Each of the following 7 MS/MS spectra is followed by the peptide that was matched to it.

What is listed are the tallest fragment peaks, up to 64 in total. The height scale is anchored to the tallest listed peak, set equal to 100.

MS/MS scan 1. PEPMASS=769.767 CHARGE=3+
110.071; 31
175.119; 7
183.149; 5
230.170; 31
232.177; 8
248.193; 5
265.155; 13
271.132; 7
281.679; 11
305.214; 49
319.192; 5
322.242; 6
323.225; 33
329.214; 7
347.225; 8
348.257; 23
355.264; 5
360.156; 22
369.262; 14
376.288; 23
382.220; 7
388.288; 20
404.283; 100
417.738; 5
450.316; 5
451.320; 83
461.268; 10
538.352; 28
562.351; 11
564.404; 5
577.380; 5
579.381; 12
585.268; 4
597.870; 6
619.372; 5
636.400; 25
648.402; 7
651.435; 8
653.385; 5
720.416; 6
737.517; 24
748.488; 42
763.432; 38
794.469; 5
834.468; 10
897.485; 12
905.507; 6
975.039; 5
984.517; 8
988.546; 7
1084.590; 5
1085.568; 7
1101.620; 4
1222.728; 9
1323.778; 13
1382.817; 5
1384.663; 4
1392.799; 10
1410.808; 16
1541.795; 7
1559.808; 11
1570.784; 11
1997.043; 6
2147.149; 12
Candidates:
1. [+304.2071]-K[+304.2071]PASTETSC[+45.9877]PLSK[+304.2071]: 90%
Organism: Mus musculus
Fragment annotation: 305.214 cleaved tag, 369.262 b1^2, 451.320 y1, 538.352 y2, 651.435 y3, 653.385 b7-H2O^2, 737.517 b1, 748.488 y4, 897.485 y5, 984.517 y6, 1085.568 y7, 1222.728 b6, 1323.778 b7, 1382.817 a8, 1392.799 b8-H2O, 1410.808 b8, 1541.795 b9-H2O, 1559.808 b9, 1570.784 y12

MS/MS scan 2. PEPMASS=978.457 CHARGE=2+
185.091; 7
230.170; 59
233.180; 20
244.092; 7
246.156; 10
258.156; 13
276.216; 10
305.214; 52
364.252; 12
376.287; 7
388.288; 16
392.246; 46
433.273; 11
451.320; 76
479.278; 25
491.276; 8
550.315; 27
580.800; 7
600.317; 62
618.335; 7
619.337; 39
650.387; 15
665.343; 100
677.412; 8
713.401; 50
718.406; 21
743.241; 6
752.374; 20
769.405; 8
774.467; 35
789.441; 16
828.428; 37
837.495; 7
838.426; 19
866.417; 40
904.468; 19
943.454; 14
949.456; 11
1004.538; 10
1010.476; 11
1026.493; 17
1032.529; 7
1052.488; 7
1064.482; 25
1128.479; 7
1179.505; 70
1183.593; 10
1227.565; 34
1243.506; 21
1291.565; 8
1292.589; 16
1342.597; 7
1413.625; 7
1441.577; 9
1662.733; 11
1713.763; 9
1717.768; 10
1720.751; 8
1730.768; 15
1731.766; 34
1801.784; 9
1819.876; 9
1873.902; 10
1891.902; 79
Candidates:
1. [+304.2071]-SSADSNM[+15.9949]DDIC[+45.9877]K[+304.2071]: 90%
Organism: Mus musculus
Fragment annotation: 305.214 cleaved tag, 364.252 a1, 392.246 b1, 451.320 y1, 479.278 b2, 550.315 b3, 600.317 y2, 665.343 b4, 713.401 y3, 752.374 b5, 828.428 y4, 838.426 a6, 866.417 b6, 943.454 y5, 949.456 b7-CH4SO, 1026.493 y6-CH4SO, 1064.482 b8-CH4SO, 1128.479 b8, 1179.505 b9-CH4SO, 1227.565 y8-CH4SO, 1243.506 b9, 1291.565 y8, 1292.589 b10-CH4SO, 1342.597 y9-CH4SO, 1413.625 y10-CH4SO

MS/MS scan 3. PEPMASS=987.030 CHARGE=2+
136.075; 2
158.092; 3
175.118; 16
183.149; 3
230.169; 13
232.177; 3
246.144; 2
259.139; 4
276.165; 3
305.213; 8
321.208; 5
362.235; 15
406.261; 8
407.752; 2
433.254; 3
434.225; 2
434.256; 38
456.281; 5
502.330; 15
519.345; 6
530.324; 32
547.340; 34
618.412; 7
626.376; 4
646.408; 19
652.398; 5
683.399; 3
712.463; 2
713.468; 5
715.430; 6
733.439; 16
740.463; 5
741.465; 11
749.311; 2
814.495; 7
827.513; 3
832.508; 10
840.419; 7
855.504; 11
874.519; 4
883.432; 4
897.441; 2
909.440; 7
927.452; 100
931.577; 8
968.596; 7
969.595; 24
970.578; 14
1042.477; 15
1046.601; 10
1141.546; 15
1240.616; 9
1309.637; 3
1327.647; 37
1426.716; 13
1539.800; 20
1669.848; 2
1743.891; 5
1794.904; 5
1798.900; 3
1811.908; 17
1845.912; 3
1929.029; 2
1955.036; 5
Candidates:
1. (tmtpro)-ELVSVVDSGSGYTVTR: 99%
Modified residues: a TMTpro tag on the N-terminus; Formula: C79[13C]7H142N20[15N]2O30; Calculated monoisotopic mass: 1972.0438 Da; Cleavages seen: 10 of 15; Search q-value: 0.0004; Organism: Mus musculus
Fragment annotation: 136.075 immonium Y, 158.092 y1-NH3, 175.118 y1, 259.139 y2-NH3, 276.165 y2, 305.213 cleaved tag, 406.261 a1, 434.256 b1, 519.345 a2, 547.340 b2, 618.412 a3, 646.408 b3, 715.430 b4-H2O, 733.439 b4, 814.495 b5-H2O, 832.508 b5, 840.419 y8, 909.440 y9-H2O, 927.452 y9, 931.577 b6, 1042.477 y10, 1046.601 b7, 1141.546 y11, 1240.616 y12, 1309.637 y13-H2O, 1327.647 y13, 1426.716 y14, 1539.800 y15

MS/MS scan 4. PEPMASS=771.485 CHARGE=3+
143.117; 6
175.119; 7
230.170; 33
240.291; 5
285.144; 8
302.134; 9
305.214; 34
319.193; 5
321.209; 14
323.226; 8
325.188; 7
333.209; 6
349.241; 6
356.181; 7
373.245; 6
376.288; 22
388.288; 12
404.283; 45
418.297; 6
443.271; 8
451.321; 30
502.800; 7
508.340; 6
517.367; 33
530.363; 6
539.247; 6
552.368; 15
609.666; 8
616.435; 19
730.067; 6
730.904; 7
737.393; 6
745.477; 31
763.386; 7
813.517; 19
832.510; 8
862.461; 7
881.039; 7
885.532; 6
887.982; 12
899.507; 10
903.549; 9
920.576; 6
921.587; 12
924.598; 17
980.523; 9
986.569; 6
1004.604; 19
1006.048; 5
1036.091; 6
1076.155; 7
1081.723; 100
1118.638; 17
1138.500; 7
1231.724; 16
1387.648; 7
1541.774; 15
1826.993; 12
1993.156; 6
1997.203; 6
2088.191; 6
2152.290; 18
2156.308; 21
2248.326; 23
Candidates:
1. (tmtpro)-VIVESATNIPK(tmtpro)TK(tmtpro): 99%
Modified residues: a TMTpro tag on the N-terminus, a TMTpro tag on K11 and a TMTpro tag on K13; Formula: C86[13C]21H185N19[15N]6O29; Calculated monoisotopic mass: 2311.4297 Da; Cleavages seen: 11 of 12; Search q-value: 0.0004; Organism: Mus musculus
Fragment annotation: 305.214 cleaved tag, 325.188 int(NIP), 376.288 a1, 404.283 b1, 451.321 y1, 517.367 b2, 530.363 int(PK(tmtpro)), 552.368 y2, 616.435 b3, 745.477 b4, 832.510 b5, 881.039 b11^2, 885.532 b6-H2O, 903.549 b6, 1004.604 b7, 1081.723 y4, 1118.638 b8, 1231.724 b9

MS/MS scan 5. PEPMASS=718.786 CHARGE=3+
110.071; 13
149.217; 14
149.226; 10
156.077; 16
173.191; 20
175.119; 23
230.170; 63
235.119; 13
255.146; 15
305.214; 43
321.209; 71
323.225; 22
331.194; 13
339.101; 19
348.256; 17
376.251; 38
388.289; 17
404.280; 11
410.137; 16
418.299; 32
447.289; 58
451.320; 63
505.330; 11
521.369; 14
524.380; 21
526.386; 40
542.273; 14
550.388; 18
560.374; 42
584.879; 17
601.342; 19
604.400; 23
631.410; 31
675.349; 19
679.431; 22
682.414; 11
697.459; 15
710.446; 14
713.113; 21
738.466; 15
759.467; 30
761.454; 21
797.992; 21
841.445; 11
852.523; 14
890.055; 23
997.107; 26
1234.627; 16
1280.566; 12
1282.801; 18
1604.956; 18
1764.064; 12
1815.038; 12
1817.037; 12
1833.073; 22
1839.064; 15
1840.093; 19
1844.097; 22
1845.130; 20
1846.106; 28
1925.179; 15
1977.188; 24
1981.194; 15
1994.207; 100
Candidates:
1. (tmtpro)-AAIAQLNGK(tmtpro)EVK(tmtpro): 99%
Modified residues: a TMTpro tag on the N-terminus, a TMTpro tag on K9 and a TMTpro tag on K12; Formula: C78[13C]21H171N19[15N]6O26; Calculated monoisotopic mass: 2153.3354 Da; Cleavages seen: 10 of 11; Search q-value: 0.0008; Organism: Mus musculus
Fragment annotation: 305.214 cleaved tag, 348.256 a1, 376.251 b1, 447.289 b2, 451.320 y1, 550.388 y2, 560.374 b3, 584.879 y5^2, 631.410 b4, 679.431 y3, 713.113 precursor-NH3^3, 738.466 b9^2, 759.467 b5, 797.992 y9^2, 852.523 b11^2, 890.055 y11^2, 1282.801 y6, 1604.956 b10

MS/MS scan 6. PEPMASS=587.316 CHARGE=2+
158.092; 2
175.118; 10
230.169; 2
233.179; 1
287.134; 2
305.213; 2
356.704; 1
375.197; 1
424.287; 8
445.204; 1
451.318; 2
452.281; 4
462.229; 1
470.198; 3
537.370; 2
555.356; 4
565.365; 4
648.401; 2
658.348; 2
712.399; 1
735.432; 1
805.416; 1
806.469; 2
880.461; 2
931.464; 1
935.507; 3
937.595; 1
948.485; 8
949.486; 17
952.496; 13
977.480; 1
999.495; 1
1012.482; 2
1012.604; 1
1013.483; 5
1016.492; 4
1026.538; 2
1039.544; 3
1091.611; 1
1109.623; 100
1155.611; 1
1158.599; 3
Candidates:
1. (tmtpro)-FLM(ox)SAER: 99%
Modified residues: a TMTpro tag on the N-terminus and oxidation on M3; Formula: C45[13C]7H85N11[15N]2O15S; Calculated monoisotopic mass: 1172.6184 Da; Cleavages seen: 5 of 6; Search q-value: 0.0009; Organism: Mus musculus
Fragment annotation: 158.092 y1-NH3, 175.118 y1, 287.134 y2-NH3, 305.213 cleaved tag, 375.197 y3, 424.287 a1, 445.204 y4-NH3, 452.281 b1, 462.229 y4, 537.370 a2, 565.365 b2, 648.401 b3-CH4SO, 658.348 y6-CH4SO, 712.399 b3, 735.432 b4-CH4SO, 806.469 b5-CH4SO, 935.507 b6-CH4SO

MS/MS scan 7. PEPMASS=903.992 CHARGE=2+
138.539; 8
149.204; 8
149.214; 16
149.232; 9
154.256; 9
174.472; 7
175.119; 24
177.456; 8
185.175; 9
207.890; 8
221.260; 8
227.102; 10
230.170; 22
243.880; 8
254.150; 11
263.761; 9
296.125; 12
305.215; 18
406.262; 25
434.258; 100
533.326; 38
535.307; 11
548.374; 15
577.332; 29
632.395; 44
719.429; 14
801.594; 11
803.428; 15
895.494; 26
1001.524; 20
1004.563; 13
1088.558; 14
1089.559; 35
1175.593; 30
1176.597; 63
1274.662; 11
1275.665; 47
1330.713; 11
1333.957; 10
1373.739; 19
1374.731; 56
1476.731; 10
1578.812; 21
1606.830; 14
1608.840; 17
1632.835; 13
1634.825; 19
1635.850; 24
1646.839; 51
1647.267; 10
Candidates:
1. (tmtpro)-EVVSSPTPESTTLR: 99%
Modified residues: a TMTpro tag on the N-terminus; Formula: C71[13C]7H132N18[15N]2O28; Calculated monoisotopic mass: 1805.9695 Da; Cleavages seen: 8 of 13; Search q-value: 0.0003; Organism: Mus musculus
Fragment annotation: 175.119 y1, 227.102 int(PE), 305.215 cleaved tag, 406.262 a1, 434.258 b1, 533.326 b2, 577.332 y5, 632.395 b3, 719.429 b4, 803.428 y7, 895.494 precursor-NH3^2, 1001.524 y9, 1004.563 b7, 1088.558 y10, 1175.593 y11, 1274.662 y12, 1373.739 y13

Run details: The sample analysed here came from Mus musculus. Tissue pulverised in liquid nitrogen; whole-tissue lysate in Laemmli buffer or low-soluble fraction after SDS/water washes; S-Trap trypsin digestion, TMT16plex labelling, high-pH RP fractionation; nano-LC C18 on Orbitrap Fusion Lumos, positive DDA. The proteins underwent trypsin digestion. The peptides were measured on Orbitrap Fusion Lumos.